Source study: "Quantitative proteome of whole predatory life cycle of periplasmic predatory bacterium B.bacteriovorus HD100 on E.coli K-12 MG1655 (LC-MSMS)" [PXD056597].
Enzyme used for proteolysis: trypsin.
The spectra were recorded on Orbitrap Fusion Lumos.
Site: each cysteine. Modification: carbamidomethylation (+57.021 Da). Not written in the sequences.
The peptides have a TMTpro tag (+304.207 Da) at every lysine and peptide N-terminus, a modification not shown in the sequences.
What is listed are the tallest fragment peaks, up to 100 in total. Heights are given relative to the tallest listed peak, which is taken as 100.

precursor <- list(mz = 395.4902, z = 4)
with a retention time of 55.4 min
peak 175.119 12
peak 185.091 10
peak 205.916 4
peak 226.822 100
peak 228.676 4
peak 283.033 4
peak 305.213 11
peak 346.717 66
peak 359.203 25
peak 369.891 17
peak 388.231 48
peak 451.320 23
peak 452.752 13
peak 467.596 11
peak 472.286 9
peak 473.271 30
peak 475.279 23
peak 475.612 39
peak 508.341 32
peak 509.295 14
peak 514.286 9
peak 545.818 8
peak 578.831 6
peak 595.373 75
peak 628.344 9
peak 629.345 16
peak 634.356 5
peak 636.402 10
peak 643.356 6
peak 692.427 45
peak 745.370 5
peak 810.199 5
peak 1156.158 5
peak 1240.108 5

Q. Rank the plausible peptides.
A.
#1 TRLEFRIPSR [almost certain, 99%]

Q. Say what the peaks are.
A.
y6 2+ 388.231
y3 359.203
b6 3+ 369.891
y8 2+ 509.295
y7 2+ 452.752
y1 175.119
intact tag 305.213
y4 472.286
b6-NH3 2+ 545.818
y9-NH3 2+ 578.831

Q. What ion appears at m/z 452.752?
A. m/z 452.752 represents y7 2+, namely the last 7 residues (EFRIPSR), charge 2+.

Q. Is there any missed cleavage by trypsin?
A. Missed after R2 and R6; count 2.

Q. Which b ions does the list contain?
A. b6.